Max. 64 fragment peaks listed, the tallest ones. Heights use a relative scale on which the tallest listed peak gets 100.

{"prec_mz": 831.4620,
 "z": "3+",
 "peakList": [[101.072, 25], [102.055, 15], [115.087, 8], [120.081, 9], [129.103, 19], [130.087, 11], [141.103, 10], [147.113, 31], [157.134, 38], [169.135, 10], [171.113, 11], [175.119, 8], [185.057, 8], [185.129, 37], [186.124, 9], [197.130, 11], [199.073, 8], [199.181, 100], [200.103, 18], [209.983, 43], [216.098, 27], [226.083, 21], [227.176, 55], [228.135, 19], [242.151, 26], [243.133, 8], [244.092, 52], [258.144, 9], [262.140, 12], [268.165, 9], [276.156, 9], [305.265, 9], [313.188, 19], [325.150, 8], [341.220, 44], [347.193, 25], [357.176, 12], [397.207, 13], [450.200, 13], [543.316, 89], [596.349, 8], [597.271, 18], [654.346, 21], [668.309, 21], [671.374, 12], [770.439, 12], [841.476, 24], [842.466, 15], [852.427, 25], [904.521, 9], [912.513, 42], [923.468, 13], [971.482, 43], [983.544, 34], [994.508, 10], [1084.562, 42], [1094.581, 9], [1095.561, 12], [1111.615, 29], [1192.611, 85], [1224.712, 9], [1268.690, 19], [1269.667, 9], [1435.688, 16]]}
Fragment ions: 147.113: y(1); 276.156: y(2); 347.193: y(3); 543.316: y(5); 671.374: y(6); 770.439: y(7); 841.476: y(8); 912.513: y(9); 1111.615: y(11); 242.151: b(2); 971.482: b(9); 1084.562: b(10); 1268.690: b(12); 129.103: y(1)-H2O; 130.087: y(1)-NH3; 258.144: y(2)-H2O; 654.346: y(6)-NH3; 1094.581: y(11)-NH3; 101.072: a(1); 268.165: int. PVA; 313.188: int. AIQ; 397.207: int. PVAE; 102.055: imm(E)
Interpretation: [Carbamidomethyl]-ALSAKDAQELLAIQAAAVQPVAEK - less likely, 35%; else ALSAK[Carbamidomethyl]DAQELLAIQAAAVQPVAEK - less likely, 15%; else ALSAKDAQE[Carbamidomethyl]LLAIQAAAVQPVAEK - less likely, 5%; else ALSAKD[Carbamidomethyl]AQELLAIQAAAVQPVAEK - less likely, 5%
The doubt is over which residue is modified.
Neutral mass: 2491.364 Da

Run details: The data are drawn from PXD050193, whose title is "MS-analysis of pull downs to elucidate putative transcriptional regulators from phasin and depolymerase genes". Organism of origin: Cupriavidus necator H16. Recorded for this sample: strain: Re2058/pCB113 (derived from H16); material: promoter pull-down eluate from crude protein extract; medium: mineral salts medium with canola oil and urea; treatment: promoter DNA pull-down. The protease used was trypsin. The instrument was Q Exactive HF. Fragment m/z values are singly charged equivalents where a charge could be assigned, and as recorded otherwise.